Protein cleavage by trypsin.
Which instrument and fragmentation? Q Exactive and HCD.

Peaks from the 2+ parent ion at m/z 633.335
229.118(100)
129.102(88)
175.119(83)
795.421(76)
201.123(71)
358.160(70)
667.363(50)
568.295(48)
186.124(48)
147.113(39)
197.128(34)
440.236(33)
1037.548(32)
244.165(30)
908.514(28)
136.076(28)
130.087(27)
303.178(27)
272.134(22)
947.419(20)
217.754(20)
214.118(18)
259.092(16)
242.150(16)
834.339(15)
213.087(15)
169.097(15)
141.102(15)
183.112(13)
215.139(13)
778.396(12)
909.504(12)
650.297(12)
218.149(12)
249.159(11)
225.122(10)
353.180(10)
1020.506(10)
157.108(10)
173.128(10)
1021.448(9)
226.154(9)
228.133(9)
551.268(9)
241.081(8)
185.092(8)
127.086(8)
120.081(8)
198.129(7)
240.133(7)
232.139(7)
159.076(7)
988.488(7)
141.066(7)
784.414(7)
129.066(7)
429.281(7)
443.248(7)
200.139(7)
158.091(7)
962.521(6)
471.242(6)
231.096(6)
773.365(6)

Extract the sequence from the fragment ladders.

The precursor appears at m/z 633.335 with charge 2+; its neutral mass is 1264.655 Da.

Reading the y ions from the C-terminus, with water plus a proton (19.018) as the start:
y1 175.119: +156.101 = R
y2 303.178: +128.059 = Q
y3 440.236: +137.058 = H
y4 568.295: +128.059 = Q
y5 667.363: +99.068 = V
y6 795.421: +128.058 = Q
y8 1037.548: +242.127 = maybe E + L/I, or K + N; order not shown
Taking the last y ion from MH+ leaves 228.11 = maybe D + L/I, or E + V; order not shown

b ladder (N-terminus first), start = proton (1.007):
b2 229.118: +228.111 = maybe D + L/I, or E + V, or M + P; order not shown
b3 358.160: +129.042 = E
b4 471.242: +113.082 = L/I

So far the sequence reads [gap 228.111]ELQVQHQR, with masses in place of the unread parts. Leu and Ile weigh the same, so both are written L.

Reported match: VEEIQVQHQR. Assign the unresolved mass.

VE accounts for the 228.111 gap (calc. 228.111).
Whole peptide: calculated 1264.652 Da, measured 1264.655.

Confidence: secure
Fragment matches: y1-H2O at 157.108 | y1-NH3 at 158.091 | y1 at 175.119 | QV-CO internal at 200.139 | a2 at 201.123 | QV internal at 228.133 | b2 at 229.118 | EE-CO internal at 231.096 | EE-H2O internal at 241.081 | IQ internal at 242.150 | EE internal at 259.092 | y2 at 303.178 | b3 at 358.160 | y3 at 440.236 | a4 at 443.248 | b4 at 471.242 | y4-NH3 at 551.268 | y4 at 568.295 | y5 at 667.363 | y6-NH3 at 778.396 | y6 at 795.421 | y8 at 1037.548